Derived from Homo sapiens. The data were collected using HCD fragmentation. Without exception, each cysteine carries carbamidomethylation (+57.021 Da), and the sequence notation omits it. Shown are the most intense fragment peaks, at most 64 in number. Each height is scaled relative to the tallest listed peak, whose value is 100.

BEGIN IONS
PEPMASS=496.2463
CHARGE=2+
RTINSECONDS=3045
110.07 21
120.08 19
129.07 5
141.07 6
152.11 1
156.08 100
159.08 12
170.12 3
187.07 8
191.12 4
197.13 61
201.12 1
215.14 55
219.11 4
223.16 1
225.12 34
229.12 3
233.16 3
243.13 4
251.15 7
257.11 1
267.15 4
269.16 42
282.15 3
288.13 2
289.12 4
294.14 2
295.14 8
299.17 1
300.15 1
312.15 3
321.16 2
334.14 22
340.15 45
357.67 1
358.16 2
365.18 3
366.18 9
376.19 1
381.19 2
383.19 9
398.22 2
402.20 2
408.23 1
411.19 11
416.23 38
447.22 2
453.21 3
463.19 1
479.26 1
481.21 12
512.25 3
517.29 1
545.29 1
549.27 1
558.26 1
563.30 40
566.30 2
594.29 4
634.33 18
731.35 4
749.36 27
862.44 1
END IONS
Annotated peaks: immonium H 110.07, immonium F 120.08, y1 156.08, int DA-CO 159.08, int DA 187.07, int AF-CO 191.12, int LD-CO 201.12, a2 215.14, int AF 219.11, b2-H2O 225.12, int LD 229.12, b2 243.13, y2-H2O 251.15, int FF-CO 267.15, y2 269.16, y4²⁺ 282.15, int FF 295.14, int LDA 300.15, int DAF 334.14, b3-H2O 340.15, b3 358.16, y6-H2O²⁺ 366.18, y3-H2O 398.22, int FFL 408.23, b4-H2O 411.19, y3 416.23, int LDAF 447.22, int AFFL 479.26, int DAFF 481.21, y4-H2O 545.29, b5-H2O 558.26, y4 563.30, y5 634.33, y6-H2O 731.35, y6 749.36, y7 862.44
Top candidate: ELDAFFLH
Posterior probability: 99%
Modifications: none
Formula: C48H66N10O13
Calculated mass: 990.4811 Da
Precursor mass error: -3.1 ppm
Cleavages seen: 7 of 7
Protein match: Secretagogin (SCGN, O76038)
Residues: 36-43
Organism: Homo sapiens
Precursor neutral mass: 990.478 Da
Order taken from the database: none